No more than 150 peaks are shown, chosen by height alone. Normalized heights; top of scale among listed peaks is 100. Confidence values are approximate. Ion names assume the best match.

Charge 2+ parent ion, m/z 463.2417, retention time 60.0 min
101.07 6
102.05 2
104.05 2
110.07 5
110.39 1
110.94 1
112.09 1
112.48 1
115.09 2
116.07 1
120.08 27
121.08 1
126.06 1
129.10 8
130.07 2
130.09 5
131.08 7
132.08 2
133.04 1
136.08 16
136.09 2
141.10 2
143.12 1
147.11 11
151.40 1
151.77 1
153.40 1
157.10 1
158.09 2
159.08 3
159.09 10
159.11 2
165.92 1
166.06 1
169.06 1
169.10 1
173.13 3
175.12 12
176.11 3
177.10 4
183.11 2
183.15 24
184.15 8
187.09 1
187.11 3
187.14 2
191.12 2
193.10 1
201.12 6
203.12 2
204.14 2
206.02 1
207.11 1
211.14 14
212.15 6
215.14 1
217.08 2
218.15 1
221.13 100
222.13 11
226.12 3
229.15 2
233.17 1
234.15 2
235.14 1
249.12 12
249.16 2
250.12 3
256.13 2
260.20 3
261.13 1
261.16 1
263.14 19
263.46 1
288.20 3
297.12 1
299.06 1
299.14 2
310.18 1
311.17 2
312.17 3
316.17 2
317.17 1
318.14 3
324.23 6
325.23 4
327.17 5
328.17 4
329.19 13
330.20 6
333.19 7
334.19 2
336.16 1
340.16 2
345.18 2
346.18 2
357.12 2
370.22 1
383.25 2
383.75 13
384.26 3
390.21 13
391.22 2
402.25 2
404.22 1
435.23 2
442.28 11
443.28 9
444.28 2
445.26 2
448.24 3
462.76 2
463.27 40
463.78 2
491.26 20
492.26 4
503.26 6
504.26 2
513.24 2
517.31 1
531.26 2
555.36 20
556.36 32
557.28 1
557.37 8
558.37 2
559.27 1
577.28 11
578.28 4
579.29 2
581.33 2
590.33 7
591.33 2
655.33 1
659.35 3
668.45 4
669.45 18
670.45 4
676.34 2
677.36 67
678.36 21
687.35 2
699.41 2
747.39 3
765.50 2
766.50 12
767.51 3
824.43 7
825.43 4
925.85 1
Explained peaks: immonium F (120.08), immonium F M+1 (121.08), y1-H2O (129.10), y1-NH3 (130.09), y1 (147.11), immonium W (159.09), internal SV-CO (159.11), internal SV-H2O (169.10), internal VT-CO (173.13), internal VT-H2O (183.11), internal SV (187.11), internal VT (201.12), a2 (221.13), a2 M+1 (222.13), b2 (249.12), b2 M+1 (250.12), y2-NH3 (316.17), b3-H2O (318.14), y2 (333.19), y2 M+1 (334.19), b3 (336.16), y3 (390.21), y3 M+1 (391.22), y4 (491.26), y4 M+1 (492.26), y5 (590.33), y5 M+1 (591.33), y6-H2O (659.35), y6 (677.36), y6 M+1 (678.36), y7 (824.43), y7 M+1 (825.43)
Ranking:
- TFSVTGWK - 99%
Modified residues: none; Error: -1.8 ppm; Backbone bonds with an ion: 7 of 7; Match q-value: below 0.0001; Protein match: Kynurenine--oxoglutarate transaminase 3 (KYAT3, Q6YP21); Residues: 281-288; Species: Homo sapiens; Order not shown by the fragments: none
Likely also present: SAPLLLPGR, 2+, precursor 462.29. Ions: b2 (159.08), y1 (175.12), b3 (256.13), y3 (329.19), y4 (442.28), y5 (555.36), y6 (668.45), y7 (765.50)

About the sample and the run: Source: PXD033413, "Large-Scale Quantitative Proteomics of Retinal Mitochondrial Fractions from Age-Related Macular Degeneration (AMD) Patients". Taxon: Homo sapiens. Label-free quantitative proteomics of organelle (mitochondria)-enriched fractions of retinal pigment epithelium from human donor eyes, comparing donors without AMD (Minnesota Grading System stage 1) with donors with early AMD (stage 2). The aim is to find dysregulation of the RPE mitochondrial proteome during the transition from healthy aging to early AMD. Conditions of this sample: material: retinal pigment epithelium, organelle-enriched fraction; clinical group: no AMD (Minnesota Grading System stage 1). Protein digestion was performed with trypsin. Instrument for these spectra: Orbitrap Fusion Lumos.